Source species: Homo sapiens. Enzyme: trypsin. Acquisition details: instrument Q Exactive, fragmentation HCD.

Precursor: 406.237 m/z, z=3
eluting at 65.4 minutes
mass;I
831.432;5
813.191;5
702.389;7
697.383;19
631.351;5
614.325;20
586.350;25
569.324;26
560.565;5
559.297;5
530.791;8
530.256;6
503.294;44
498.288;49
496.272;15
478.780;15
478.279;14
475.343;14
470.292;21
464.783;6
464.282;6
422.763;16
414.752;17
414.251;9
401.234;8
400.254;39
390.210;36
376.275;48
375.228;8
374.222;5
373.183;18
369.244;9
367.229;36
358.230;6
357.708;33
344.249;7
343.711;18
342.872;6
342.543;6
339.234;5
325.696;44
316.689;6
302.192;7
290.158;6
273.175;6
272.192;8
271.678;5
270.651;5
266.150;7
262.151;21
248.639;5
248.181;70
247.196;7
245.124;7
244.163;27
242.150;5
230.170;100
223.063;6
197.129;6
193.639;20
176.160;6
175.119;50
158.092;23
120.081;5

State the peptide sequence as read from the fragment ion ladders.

For precursor m/z 406.237 and charge 3+: neutral mass 1215.689 Da.

y series, C-terminal residue first, counted from water plus a proton (19.018):
y1 175.119: +156.101 = R
y2 262.151: +87.032 = S
y3 390.210: +128.059 = Q
y4 503.294: +113.084 = L/I
y5 631.351: +128.057 = Q
y6 702.389: +71.038 = A
y7 831.432: +129.043 = E
Step from the final y ion to the whole peptide (MH+): 385.26 = R with the terminal +229.16

(tmt)-REAQLQSR, calculated mass 1215.689 Da, is the peptide that was matched. The steps do not tell L from I, so the letters chosen there are not shown by the ladders.

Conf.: almost certain, 99%
Matched peaks:
m/z 230.170: cleaved tag
m/z 175.119: y1
m/z 498.288: b2-17
m/z 503.294: y4
m/z 390.210: y3
m/z 357.708: b4(2+)
m/z 569.324: b3-17
m/z 586.350: b3
m/z 158.092: y1-17
m/z 262.151: y2
m/z 193.639: b1(2+)
m/z 614.325: y5-17
m/z 697.383: b4-17
m/z 373.183: y3-17
m/z 478.780: b6(2+) iso1
m/z 478.279: b6(2+)
m/z 414.251: b5(2+)
m/z 702.389: y6
m/z 245.124: y2-17
m/z 631.351: y5
m/z 831.432: y7